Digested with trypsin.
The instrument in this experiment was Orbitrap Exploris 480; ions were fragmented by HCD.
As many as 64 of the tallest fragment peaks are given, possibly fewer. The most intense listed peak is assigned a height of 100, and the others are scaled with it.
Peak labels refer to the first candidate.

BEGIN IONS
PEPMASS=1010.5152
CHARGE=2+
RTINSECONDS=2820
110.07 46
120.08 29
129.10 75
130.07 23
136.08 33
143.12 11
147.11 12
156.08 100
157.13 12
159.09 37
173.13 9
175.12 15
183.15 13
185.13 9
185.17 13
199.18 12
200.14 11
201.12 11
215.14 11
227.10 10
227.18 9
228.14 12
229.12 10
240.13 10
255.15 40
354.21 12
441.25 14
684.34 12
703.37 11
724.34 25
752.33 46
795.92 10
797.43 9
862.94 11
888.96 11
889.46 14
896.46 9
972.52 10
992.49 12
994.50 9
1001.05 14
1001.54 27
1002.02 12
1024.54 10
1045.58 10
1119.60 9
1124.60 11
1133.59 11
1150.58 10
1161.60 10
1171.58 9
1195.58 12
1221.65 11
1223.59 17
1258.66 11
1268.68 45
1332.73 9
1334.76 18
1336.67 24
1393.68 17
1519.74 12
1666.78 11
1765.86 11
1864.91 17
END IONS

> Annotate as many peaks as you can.
110.07 is imm H, 120.08 is imm F, 156.08 is y1, 159.09 is imm W, 199.18 is int(LL-CO), 200.14 is int(NL-CO), 227.18 is int(LL), 228.14 is int(NL), 255.15 is y2, 354.21 is y3, 441.25 is y4, 684.34 is y6, 703.37 is y12 2+, 724.34 is a7, 752.33 is b7, 795.92 is y15 2+, 797.43 is y7, 888.96 is y16 2+, 889.46 is y16 2+ 13C, 1024.54 is y9, 1195.58 is a11, 1223.59 is b11, 1268.68 is y11, 1336.67 is b12, 1393.68 is b13, 1666.78 is b15, 1765.86 is b16, 1864.91 is b17

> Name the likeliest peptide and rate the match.
GWWGGAHPFNLLGWSVVH (prob. 0.90)

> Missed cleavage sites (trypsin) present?
Zero.

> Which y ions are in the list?
y1, y2, y3, y4, y6, y7, y9, y11, y12, y15 and y16.

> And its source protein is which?
Glutamate synthase large subunit archaeal subunit 1 (MMP0080, Q6M138, Methanococcus maripaludis), residues 179 to 196.